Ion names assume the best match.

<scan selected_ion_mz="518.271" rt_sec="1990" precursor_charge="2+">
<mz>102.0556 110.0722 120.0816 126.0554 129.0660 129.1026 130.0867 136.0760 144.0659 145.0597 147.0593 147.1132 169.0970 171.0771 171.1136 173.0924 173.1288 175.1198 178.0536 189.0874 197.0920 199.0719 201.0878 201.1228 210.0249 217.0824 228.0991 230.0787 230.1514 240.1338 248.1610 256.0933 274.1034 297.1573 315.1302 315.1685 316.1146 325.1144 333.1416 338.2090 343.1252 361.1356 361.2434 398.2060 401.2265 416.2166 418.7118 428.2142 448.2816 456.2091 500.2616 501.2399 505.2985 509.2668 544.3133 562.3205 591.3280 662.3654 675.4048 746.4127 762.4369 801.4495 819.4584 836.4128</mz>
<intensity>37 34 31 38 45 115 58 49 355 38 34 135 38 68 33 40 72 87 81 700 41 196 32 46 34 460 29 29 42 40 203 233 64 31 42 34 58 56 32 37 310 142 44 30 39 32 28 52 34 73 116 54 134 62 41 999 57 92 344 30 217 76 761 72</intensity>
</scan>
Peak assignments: 147.1132 y1+ +K, 248.1610 y2+ +T, 361.2434 y3+ +I, 448.2816 y4+ +S, 505.2985 y5+ +G, 562.3205 y6+ +G, 675.4048 y7+ +I, 338.2090 y7++, 762.4369 y8+ +S, 819.4584 y9+ +G, 217.0824 b2+ +DT, 274.1034 b3+ +G, 361.1356 b4+ +S, 129.1026 y1-H2O+, 130.0867 y1-NH3+, 230.1514 y2-H2O+, 544.3133 y6-H2O+, 801.4495 y9-H2O+, 401.2265 y9-H2O++, 199.0719 b2-H2O+, 256.0933 b3-H2O+, 343.1252 b4-H2O+, 456.2091 b5-H2O+, 189.0874 a2+, 333.1416 a4+, 509.2668 prec-H2O++, 145.0597 int. GS, 171.1136 int. IG, 173.1288 int. SI-CO, 201.1228 int. SI, 315.1685 int. GSIG
Possible peptides:
1. DTGSIGGSITK	99%
Explained intensity: 75% | Backbone bonds with an ion: 9 of 10 | Precursor neutral mass: 1034.527 Da | Residues whose order the peaks leave open: D1-T2

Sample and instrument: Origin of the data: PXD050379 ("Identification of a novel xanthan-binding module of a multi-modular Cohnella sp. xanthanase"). Organism(s): Cohnella sp. Sample conditions: strain: 56 VKM B-36720; genome: JAZDQE000000000; material: culture supernatant (secretome); extract: in-gel tryptic digest. The sample was digested using trypsin. Spectra from Q Exactive HF, fragmentation method HCD.